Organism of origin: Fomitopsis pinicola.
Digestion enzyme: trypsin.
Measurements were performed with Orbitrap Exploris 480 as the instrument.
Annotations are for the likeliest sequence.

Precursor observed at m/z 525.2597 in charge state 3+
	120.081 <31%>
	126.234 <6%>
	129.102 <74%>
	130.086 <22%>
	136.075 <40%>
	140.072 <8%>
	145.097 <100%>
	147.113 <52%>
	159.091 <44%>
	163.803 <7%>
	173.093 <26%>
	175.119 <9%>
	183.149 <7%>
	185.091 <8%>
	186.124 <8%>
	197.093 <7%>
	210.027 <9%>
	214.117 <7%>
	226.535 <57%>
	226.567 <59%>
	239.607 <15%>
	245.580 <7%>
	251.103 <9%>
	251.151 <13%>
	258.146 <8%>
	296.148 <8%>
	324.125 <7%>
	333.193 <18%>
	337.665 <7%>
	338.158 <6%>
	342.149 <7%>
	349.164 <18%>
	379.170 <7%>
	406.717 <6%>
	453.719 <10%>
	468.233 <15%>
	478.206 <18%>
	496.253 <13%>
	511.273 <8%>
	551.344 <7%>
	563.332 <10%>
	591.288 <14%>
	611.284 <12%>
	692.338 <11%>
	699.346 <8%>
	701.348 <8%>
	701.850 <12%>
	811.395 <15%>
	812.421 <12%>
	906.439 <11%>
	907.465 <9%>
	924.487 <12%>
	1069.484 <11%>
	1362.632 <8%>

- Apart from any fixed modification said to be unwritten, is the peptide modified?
  No reportable modification.

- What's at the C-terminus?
  That is lysine (K).

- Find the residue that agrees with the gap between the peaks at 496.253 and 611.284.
  They sit 115.031 apart, and that matches aspartate (D) (residue mass 115.027).

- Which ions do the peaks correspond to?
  {"y1": 147.113, "y2": 333.193, "y3": 496.253, "y4": 611.284, "y6": 811.395, "y7": 924.487, "y12^2": 701.348, "b2": 173.093, "y1-H2O": 129.102, "y1-NH3": 130.086, "y5-H2O": 692.338, "y7-NH3": 907.465, "a2": 145.097, "int. PGGH": 349.164, "int. PGGHE": 478.206, "int. PGGHEL": 591.288, "imm(Y)": 136.075, "imm(W)": 159.091, "y12^2 13C": 701.850}

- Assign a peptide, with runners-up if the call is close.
  TAPGGHELTVDYWK
ID confidence: 0.99

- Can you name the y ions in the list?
  y1, y2, y3, y4, y6, y7 and y12.